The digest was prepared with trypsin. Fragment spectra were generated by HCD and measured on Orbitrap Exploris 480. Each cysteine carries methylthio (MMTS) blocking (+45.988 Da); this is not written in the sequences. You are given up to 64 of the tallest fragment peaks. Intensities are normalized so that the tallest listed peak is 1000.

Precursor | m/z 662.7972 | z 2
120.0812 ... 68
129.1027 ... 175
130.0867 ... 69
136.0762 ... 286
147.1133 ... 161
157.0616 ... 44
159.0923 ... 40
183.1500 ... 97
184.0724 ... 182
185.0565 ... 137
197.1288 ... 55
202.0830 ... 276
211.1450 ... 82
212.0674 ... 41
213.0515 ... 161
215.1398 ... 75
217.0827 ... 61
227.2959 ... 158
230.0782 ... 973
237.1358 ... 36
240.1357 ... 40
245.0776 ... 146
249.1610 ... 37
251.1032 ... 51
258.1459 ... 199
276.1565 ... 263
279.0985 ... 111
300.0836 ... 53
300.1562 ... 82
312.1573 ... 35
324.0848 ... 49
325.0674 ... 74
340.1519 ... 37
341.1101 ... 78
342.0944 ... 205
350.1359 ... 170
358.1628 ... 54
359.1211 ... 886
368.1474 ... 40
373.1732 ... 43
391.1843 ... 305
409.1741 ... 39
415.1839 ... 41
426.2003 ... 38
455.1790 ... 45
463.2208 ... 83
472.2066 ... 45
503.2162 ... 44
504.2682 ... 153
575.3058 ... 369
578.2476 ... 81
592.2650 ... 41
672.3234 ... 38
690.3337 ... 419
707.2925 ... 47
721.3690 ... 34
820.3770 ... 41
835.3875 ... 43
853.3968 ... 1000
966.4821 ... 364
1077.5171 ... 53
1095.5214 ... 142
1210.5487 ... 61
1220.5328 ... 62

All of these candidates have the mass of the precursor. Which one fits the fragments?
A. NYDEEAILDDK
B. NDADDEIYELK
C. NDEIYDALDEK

C, NDEIYDALDEK. b and y ions matched to peaks: 2 for A, 4 for B and 13 for C.

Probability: 99%
Fragment annotation: [(853.3968, "y7"), (230.0782, "b2"), (359.1211, "b3"), (690.3337, "y6"), (575.3058, "y5"), (966.4821, "y8"), (391.1843, "y3"), (136.0762, "imm(Y)"), (202.0830, "a2"), (276.1565, "y2"), (342.0944, "b3-NH3"), (258.1459, "y2-H2O"), (129.1027, "y1-H2O"), (350.1359, "YDA internal"), (147.1133, "y1"), (213.0515, "b2-NH3"), (504.2682, "y4"), (245.0776, "DE internal"), (1095.5214, "y9"), (279.0985, "YD internal"), (463.2208, "IYDA internal"), (300.1562, "DAL internal"), (341.1101, "b3-H2O"), (130.0867, "y1-NH3"), (217.0827, "DE-CO internal"), (1210.5487, "y10"), (358.1628, "DEI internal"), (1077.5171, "y9-H2O"), (251.1032, "YD-CO internal"), (472.2066, "b4"), (455.1790, "b4-NH3"), (373.1732, "y3-H2O"), (835.3875, "y7-H2O"), (415.1839, "DALD internal"), (212.0674, "b2-H2O"), (672.3234, "y6-H2O"), (340.1519, "DEI-H2O internal")]